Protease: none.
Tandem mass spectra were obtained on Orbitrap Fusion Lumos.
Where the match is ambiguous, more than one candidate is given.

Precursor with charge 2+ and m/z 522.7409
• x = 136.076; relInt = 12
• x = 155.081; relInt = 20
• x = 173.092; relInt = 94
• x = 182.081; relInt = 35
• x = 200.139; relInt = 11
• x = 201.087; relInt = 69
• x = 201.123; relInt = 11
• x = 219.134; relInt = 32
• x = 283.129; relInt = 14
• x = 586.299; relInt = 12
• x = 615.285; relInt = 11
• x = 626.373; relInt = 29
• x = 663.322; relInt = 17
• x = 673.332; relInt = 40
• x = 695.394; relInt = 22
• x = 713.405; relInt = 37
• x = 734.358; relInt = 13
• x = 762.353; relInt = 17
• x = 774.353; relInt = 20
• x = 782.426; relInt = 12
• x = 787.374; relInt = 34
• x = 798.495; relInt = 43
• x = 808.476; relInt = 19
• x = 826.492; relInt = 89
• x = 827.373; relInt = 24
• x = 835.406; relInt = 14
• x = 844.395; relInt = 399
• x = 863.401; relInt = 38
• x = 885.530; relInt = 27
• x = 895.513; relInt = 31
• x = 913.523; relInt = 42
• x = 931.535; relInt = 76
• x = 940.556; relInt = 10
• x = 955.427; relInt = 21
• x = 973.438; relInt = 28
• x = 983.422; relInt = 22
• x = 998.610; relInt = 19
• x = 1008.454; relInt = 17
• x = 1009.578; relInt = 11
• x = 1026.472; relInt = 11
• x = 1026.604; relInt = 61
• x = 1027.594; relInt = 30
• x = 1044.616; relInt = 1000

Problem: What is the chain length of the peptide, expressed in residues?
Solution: The peptide is 9 residues long.

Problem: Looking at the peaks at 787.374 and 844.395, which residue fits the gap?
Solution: The peaks are 57.021 apart, matching glycine (G) with residue mass 57.021.

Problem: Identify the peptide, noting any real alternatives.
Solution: AEGNSRFTY
Probability: 0.99

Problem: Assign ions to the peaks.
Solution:
- 844.395: y(7)
- 173.092: a(2)
- 201.087: b(2)
- 673.332: y(5)
- 863.401: b(8)
- 182.081: y(1)
- 787.374: y(6)
- 973.438: y(8)
- 827.373: y(7)-NH3
- 955.427: y(8)-H2O
- 762.353: b(7)
- 283.129: y(2)
- 835.406: a(8)
- 734.358: a(7)
- 136.076: Imm-Y
- 586.299: y(4)
- 615.285: b(6)
Probably co-isolated: NLRNKSLSL (2+, m/z 522.81): y(2) 219.134, b(5) 626.373, b(6) 713.405, b(7) 826.492, b(8) 913.523